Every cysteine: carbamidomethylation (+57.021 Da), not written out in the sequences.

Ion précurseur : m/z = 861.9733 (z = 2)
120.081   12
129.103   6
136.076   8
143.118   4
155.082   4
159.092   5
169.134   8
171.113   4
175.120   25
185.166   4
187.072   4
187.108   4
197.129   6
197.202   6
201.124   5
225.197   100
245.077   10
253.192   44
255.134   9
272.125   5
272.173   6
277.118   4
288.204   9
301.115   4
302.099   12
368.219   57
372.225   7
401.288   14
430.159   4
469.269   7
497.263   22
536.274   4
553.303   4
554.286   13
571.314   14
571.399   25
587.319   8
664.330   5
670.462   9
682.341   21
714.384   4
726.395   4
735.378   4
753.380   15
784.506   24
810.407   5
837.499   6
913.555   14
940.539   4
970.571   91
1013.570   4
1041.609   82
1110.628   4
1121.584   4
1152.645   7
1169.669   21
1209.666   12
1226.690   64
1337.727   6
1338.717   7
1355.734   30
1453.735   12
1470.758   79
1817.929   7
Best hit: (+26.02)-LLDEGQAGENVGLLLR (medium)
Explained peaks:
120.081   12 (?)
129.103   6 (?)
136.076   8 (?)
143.118   4 (int. GL-CO)
155.082   4 (?)
159.092   5 (?)
169.134   8 (?)
171.113   4 (int. GL)
175.120   25 (y1)
185.166   4 (?)
187.072   4 (int. EG)
187.108   4 (?)
197.129   6 (?)
197.202   6 (?)
201.124   5 (?)
225.197   100 (a2)
245.077   10 (int. DE)
253.192   44 (b2)
255.134   9 (?)
272.125   5 (?)
272.173   6 (?)
277.118   4 (?)
288.204   9 (y2)
301.115   4 (int. GEN)
302.099   12 (int. DEG)
368.219   57 (b3)
372.225   7 (?)
401.288   14 (y3)
430.159   4 (int. DEGQ)
469.269   7 (a4)
497.263   22 (b4)
536.274   4 (b5-H2O)
553.303   4 (?)
554.286   13 (b5)
571.314   14 (?)
571.399   25 (y5)
587.319   8 (?)
664.330   5 (b6-H2O)
670.462   9 (y6)
682.341   21 (b6)
714.384   4 (?)
726.395   4 (?)
735.378   4 (?)
753.380   15 (b7)
784.506   24 (y7)
810.407   5 (b8)
837.499   6 (?)
913.555   14 (y8)
940.539   4 (?)
970.571   91 (y9)
1013.570   4 (?)
1041.609   82 (y10)
1110.628   4 (?)
1121.584   4 (?)
1152.645   7 (y11-NH3)
1169.669   21 (y11)
1209.666   12 (y12-NH3)
1226.690   64 (y12)
1337.727   6 (y13-H2O)
1338.717   7 (y13-NH3)
1355.734   30 (y13)
1453.735   12 (y14-NH3)
1470.758   79 (y14)
1817.929   7 (?)

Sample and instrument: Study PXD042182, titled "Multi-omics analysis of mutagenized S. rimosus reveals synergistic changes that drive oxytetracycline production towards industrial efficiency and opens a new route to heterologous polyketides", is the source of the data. The sample was taken from Streptomyces rimosus subsp. rimosus. Recorded for this sample: material: cells. The peptides result from digestion with trypsin. Instrument = Q Exactive HF. Note that fragments of known charge are reported as if singly charged.